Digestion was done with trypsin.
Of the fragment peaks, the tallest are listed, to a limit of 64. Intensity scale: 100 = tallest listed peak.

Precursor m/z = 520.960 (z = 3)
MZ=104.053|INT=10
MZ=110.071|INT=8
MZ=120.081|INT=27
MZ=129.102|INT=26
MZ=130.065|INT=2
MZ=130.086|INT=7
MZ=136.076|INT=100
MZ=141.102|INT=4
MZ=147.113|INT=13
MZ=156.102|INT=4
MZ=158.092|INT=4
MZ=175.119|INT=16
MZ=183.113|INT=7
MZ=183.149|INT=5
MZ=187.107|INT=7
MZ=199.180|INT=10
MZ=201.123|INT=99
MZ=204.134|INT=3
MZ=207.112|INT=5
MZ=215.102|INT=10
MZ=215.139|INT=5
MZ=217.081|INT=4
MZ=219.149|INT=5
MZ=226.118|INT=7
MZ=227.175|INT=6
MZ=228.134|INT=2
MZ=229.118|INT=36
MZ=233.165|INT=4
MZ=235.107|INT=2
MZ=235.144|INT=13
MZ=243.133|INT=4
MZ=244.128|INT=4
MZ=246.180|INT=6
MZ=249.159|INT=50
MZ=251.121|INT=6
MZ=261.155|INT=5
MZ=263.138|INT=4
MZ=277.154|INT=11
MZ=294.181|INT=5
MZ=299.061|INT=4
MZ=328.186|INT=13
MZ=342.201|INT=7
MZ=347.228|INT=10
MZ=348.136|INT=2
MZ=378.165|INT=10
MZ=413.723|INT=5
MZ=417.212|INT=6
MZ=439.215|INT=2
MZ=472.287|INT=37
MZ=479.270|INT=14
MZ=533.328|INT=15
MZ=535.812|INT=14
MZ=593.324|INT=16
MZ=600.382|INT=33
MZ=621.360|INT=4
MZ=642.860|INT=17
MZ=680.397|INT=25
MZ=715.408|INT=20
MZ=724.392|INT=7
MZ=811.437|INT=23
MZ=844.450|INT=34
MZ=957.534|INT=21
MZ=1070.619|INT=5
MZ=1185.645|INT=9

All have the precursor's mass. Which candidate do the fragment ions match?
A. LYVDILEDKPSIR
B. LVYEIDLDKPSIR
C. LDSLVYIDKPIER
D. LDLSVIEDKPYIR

Option: A; peptide: LYVDILEDKPSIR. Compare the matched b and y ions: 14 for A, 7 for B, 3 for C and 4 for D.

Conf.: 0.99
Annotation: 136.076 Imm-Y, 158.092 y1-NH3, 175.119 y1, 183.113 int(SI-H2O), 187.107 int(VD-CO), 199.180 int(IL-CO), 201.123 int(SI), 215.102 int(VD), 215.139 int(LE-CO), 227.175 int(IL), 228.134 y4-NH3(2+), 229.118 int(DI), 235.144 int(YV-CO), 243.133 int(LE), 244.128 int(DK), 249.159 a2, 263.138 int(YV), 277.154 b2, 328.186 int(VDI), 342.201 int(DIL), 378.165 int(YVD), 413.723 y7-H2O(2+), 472.287 y4, 479.270 y8(2+), 535.812 y9(2+), 593.324 y10(2+), 600.382 y5, 642.860 y11(2+), 715.408 y6, 724.392 y12(2+), 844.450 y7, 957.534 y8, 1070.619 y9, 1185.645 y10